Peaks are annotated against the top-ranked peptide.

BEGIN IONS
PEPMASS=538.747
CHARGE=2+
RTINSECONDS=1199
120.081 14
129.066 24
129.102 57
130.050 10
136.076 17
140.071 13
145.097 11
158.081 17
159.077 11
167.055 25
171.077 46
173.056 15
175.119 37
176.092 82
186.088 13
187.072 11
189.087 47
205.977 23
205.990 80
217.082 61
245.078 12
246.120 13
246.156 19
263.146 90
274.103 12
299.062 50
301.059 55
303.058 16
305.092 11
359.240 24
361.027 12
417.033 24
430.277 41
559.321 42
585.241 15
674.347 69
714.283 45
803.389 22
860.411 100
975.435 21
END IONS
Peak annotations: 175.119: y1, 246.156: y2, 359.240: y3, 430.277: y4, 559.321: y5, 674.347: y6, 803.389: y7, 860.411: y8, 975.435: y9, 217.082: b2, 274.103: b3, 189.087: a2
Top candidate: TDGEDEALAR (prob. 0.99)
PTMs: none
Formula: C42H69N13O20
Bond coverage: 9 of 9
Protein match: Beta-1,3-N-acetylglucosaminyltransferase lunatic fringe (LFNG, Q8NES3)
Position in protein: 149-158
Protein's organism: Homo sapiens
Observed mass: 1075.479 Da
Peptide ends: one end was not made by the enzyme
Order not fixed by the main ion series: none

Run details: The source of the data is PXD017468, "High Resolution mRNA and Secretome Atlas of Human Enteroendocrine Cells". The sample is from Homo sapiens. Sample details: material: organoid conditioned medium; treatment: forskolin; dose: 10 µM; time: 24 h secretion after 5 days differentiation; extract: 10 kDa filtrate, endogenous peptides. Digestion protease: trypsin. Mass spectrometer: Q Exactive HF. Fragmentation method: HCD.